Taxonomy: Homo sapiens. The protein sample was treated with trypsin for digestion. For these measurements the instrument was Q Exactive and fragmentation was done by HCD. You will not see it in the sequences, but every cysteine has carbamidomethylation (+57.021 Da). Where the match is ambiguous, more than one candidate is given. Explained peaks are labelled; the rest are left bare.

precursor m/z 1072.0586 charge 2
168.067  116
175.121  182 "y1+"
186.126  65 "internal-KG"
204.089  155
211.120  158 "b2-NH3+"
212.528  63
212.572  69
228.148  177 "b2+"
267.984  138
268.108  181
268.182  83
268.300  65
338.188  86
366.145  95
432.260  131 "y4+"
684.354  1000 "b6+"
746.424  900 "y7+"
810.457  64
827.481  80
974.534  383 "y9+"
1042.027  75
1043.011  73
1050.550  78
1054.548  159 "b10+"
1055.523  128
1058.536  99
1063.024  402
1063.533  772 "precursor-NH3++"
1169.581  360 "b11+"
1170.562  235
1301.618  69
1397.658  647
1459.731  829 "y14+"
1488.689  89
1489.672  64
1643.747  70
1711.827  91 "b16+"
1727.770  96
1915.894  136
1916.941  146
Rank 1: ARPFPDGLAEDIDKGEVSAR, 0.90
Modified residues: none | Formula: C92H147N27O32 | Precursor mass error: +15.0 ppm | Share of listed intensity explained: 59% | Cleavages seen: 7 of 19 | Measured neutral mass: 2142.103 Da